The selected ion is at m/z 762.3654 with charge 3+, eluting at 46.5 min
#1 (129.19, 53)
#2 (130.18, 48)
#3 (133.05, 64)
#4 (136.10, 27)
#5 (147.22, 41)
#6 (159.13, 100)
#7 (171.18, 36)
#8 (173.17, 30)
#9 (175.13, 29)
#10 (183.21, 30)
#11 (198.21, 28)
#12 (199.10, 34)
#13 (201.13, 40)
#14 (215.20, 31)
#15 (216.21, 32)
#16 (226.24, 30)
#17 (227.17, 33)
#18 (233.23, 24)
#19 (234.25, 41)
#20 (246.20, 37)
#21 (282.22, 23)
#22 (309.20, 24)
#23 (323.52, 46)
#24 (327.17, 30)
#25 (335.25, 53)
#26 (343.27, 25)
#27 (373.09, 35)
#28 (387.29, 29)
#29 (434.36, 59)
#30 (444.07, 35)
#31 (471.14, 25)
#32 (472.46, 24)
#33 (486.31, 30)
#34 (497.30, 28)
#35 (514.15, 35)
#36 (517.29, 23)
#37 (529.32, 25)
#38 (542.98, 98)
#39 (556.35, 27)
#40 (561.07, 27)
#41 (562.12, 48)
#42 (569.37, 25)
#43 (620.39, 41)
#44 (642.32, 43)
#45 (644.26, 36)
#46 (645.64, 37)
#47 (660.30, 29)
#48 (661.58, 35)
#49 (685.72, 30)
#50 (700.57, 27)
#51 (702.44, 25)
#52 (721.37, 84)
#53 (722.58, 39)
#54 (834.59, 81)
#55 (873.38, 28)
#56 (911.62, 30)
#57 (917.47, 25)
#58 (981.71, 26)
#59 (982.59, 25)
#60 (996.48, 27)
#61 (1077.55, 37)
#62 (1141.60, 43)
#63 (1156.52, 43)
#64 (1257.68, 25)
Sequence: VAC(cam)ETVVNTGLC(cam)M(ox)ITGEVTSK
Confidence in the match: very high
PTMs: carbamidomethylation on C3, carbamidomethylation on C12 and oxidation on M13
Elemental formula: C93H161N25O35S3
Mass error: -0.2 ppm
Matched intensity: 30%
Bond coverage: 13 of 20
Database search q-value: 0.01
Precursor neutral mass: 2284.074 Da
Fragment matches: 147.22 is y1, 234.25 is y2, 335.25 is y3, 434.36 is y4, 282.22 is y5^2+, 620.39 is y6, 721.37 is y7, 834.59 is y8, 981.71 is y9, 1141.60 is y10, 171.18 is b2, 660.30 is b6, 873.38 is b8, 129.19 is y1-H2O, 642.32 is b6-H2O, 917.47 is b17-H2O^2+

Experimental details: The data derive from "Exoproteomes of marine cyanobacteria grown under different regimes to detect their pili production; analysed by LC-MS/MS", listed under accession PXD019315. Material from Synechococcus sp. was analysed. Conditions of this sample: strain: WH7803; genotype: wild type; medium: ASW medium. Proteins were subjected to digestion with trypsin. Instrument: Orbitrap Fusion; fragmentation: HCD. Low-resolution MS/MS; allow 0.5 m/z on fragment masses.